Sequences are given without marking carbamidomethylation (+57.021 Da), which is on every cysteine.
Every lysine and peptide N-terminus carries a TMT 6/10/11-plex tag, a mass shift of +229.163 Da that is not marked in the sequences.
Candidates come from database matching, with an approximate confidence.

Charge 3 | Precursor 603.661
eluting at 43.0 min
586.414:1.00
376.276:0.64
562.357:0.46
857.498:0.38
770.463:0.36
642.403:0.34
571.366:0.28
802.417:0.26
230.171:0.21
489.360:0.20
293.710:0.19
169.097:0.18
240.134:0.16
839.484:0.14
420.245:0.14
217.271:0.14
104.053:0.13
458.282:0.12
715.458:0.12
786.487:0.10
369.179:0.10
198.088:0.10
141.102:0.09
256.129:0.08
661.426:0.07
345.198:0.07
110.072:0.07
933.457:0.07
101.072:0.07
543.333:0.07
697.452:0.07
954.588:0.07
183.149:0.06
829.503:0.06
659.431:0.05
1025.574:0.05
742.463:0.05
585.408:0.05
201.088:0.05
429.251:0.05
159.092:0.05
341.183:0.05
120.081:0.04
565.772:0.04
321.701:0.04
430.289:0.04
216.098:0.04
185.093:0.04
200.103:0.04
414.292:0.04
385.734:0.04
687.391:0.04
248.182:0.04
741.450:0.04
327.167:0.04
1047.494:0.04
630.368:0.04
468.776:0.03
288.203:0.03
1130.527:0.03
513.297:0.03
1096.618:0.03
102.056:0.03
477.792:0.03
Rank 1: ALESGDMNTVWK
Probability: 99%
Modified residues: only the fixed ones | Monoisotopic mass: 1807.9544 Da | Intensity explained: 28% | Backbone bonds with an ion: 10 of 11 | Source protein: IQ motif containing GTPase activating protein 1 (Iqgap1, A0A8I6AJK7) | Species: Rattus norvegicus
Identified fragments:
immonium E 102.056
immonium M 104.053
immonium W 159.092
intact tag 230.171
y1 376.276
b2 414.292
b3 543.333
y2 562.357
b4 630.368
y3 661.426
b5 687.391
b6 802.417
b7 933.457
b8 1047.494
b9-H2O 1130.527

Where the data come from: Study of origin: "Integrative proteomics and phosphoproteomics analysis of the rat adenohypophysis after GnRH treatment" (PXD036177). Material from Rattus norvegicus was analysed. Sample conditions: material: adenohypophysis; multiplexed conditions: negative control and GnRH (gonadorelin) treated. Proteins were cut into peptides with trypsin. Mass spectrometer: Q Exactive HF. Fragmentation method: HCD.